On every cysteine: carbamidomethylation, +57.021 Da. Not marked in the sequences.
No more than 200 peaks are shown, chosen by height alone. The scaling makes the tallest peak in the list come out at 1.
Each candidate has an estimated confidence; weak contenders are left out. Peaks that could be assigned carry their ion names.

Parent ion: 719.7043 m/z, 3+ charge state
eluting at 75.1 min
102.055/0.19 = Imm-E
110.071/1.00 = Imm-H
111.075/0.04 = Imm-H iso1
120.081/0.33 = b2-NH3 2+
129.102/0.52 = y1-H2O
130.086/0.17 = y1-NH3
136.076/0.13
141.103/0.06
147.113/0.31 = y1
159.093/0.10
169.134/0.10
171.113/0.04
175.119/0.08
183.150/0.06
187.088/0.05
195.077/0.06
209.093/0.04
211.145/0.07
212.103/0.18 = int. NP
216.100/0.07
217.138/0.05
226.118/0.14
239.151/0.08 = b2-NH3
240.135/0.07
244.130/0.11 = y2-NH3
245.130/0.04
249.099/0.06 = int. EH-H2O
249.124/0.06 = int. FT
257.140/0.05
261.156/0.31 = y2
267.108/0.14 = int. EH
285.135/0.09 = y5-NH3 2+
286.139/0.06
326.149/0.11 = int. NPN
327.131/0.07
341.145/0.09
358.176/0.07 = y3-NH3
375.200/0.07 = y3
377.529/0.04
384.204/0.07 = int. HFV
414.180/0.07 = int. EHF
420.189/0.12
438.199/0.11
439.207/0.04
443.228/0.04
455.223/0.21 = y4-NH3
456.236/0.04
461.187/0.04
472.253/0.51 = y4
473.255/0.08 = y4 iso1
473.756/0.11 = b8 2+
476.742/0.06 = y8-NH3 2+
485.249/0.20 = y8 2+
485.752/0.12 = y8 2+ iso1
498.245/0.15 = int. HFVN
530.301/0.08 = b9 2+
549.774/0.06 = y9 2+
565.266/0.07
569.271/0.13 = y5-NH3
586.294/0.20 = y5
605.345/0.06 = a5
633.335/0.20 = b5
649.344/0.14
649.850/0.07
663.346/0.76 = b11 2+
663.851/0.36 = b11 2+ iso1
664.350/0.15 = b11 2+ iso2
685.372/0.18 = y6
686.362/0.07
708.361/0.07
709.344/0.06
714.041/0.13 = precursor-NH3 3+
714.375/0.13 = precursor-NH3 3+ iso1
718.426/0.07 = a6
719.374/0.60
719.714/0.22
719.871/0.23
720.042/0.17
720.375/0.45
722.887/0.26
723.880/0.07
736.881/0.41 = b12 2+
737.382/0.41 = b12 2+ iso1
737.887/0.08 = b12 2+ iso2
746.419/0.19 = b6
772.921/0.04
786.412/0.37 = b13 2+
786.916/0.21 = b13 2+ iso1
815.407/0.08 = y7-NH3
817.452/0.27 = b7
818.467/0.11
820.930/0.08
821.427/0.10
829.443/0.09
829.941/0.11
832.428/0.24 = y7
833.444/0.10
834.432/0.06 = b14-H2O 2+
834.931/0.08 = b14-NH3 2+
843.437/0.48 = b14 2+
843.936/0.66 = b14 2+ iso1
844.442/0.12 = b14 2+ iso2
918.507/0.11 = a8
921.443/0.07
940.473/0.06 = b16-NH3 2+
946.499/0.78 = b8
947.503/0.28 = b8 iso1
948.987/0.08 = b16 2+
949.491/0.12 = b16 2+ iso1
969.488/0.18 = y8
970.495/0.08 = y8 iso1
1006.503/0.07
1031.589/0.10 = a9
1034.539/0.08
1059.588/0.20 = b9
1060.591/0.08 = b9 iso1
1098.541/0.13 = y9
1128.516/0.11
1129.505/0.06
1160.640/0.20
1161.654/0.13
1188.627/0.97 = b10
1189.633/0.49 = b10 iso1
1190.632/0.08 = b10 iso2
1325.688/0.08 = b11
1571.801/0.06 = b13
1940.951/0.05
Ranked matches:
  VREFTLAEIEHFVNPNNK [0.99]
Modifications: none
Monoisotopic mass: 2156.1015 Da
Error: -4.8 ppm
Share of listed intensity explained: 73%
Bond coverage: 13 of 17

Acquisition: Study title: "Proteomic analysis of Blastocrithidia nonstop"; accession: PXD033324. Sample details: organism: Blastocrithidia nonstop; strain: p57; material: cells; extract: tryptic peptides (FASP). The peptides result from digestion with trypsin. Instrument used: LTQ Orbitrap Elite. Fragmentation used: HCD.